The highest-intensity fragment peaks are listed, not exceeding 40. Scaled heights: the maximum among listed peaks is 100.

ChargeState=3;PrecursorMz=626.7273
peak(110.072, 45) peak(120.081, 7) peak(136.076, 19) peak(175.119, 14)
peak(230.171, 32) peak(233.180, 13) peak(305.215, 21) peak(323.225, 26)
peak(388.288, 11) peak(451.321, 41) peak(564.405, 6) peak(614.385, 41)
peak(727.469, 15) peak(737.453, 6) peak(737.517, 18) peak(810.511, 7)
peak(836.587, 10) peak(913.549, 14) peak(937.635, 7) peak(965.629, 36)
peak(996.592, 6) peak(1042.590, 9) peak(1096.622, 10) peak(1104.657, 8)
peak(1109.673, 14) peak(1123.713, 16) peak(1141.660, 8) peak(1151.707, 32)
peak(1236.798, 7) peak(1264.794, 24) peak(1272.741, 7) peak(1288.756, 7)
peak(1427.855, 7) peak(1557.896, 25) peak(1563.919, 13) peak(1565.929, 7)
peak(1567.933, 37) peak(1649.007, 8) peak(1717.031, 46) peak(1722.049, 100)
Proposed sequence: (+304.21)-K(+304.21)VEWIYK(+304.21)
Confidence: 99%
Lower-ranked matches: n/a
Error: +0.2 ppm; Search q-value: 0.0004; Protein: Laminin subunit alpha-5 (LOC103055002, A0A9F2R8Z5); Position in protein: 1153-1159; Precursor neutral mass: 1877.160 Da; Order taken from the database: none
Assigned peaks:
peak(110.072, 45) [n/a] peak(120.081, 7) [n/a] peak(136.076, 19) [imm Y] peak(175.119, 14) [n/a]
peak(230.171, 32) [n/a] peak(233.180, 13) [n/a] peak(305.215, 21) [cleaved tag] peak(323.225, 26) [n/a]
peak(388.288, 11) [n/a] peak(451.321, 41) [y1] peak(564.405, 6) [n/a] peak(614.385, 41) [y2]
peak(727.469, 15) [y3] peak(737.453, 6) [n/a] peak(737.517, 18) [b1] peak(810.511, 7) [n/a]
peak(836.587, 10) [b2] peak(913.549, 14) [y4] peak(937.635, 7) [a3] peak(965.629, 36) [b3]
peak(996.592, 6) [n/a] peak(1042.590, 9) [y5] peak(1096.622, 10) [n/a] peak(1104.657, 8) [n/a]
peak(1109.673, 14) [n/a] peak(1123.713, 16) [a4] peak(1141.660, 8) [y6] peak(1151.707, 32) [b4]
peak(1236.798, 7) [a5] peak(1264.794, 24) [b5] peak(1272.741, 7) [n/a] peak(1288.756, 7) [n/a]
peak(1427.855, 7) [b6] peak(1557.896, 25) [n/a] peak(1563.919, 13) [n/a] peak(1565.929, 7) [n/a]
peak(1567.933, 37) [n/a] peak(1649.007, 8) [n/a] peak(1717.031, 46) [n/a] peak(1722.049, 100) [n/a]

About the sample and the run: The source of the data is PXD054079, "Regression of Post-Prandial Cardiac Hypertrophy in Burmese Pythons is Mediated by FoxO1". The sample was prepared from Python bivittatus. The protease used was trypsin. Mass spectrometer used: Q Exactive HF-X. Fragment m/z values are singly charged equivalents where a charge could be assigned, and as recorded otherwise.